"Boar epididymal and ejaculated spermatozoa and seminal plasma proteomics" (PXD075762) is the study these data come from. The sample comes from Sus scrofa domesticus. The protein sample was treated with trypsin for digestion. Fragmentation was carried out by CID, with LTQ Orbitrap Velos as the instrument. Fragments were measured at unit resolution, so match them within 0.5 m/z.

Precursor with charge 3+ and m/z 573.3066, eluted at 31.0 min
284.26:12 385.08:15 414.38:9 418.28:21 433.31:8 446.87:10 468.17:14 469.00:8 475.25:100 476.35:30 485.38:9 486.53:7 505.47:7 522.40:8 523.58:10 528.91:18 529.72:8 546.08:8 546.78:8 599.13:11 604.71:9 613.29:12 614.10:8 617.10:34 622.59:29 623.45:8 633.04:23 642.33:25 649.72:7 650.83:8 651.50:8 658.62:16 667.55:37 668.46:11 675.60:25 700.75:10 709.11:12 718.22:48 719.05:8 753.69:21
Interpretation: DPATTGVTKATTVGGVSR (0.90)
Formula: C71H124N22O27 | Error: -1.5 ppm | Explained intensity: 63% | Bonds covered: 8 of 17 | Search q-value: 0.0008 | Source protein: Tubulin polymerization promoting protein family member 2 (TPPP2, A0A8D0QLY7) | Protein positions: 102-119 | Protein's organism: Sus scrofa | Order not shown by the fragments: D1-P2, G6-V7, T8-T11, T12-V13, G15-R18
Fragment annotation: b3 (284.26) | b4 (385.08) | y4 (418.28) | b5-H2O (468.17) | y5 (475.25) | y5 13C (476.35) | b11^2 (522.40) | y13^2 (617.10) | b13^2 (622.59) | b7 (642.33) | b14^2 (650.83) | y14^2 (667.55) | y7 (675.60) | y15^2 (718.22) | y16^2 (753.69)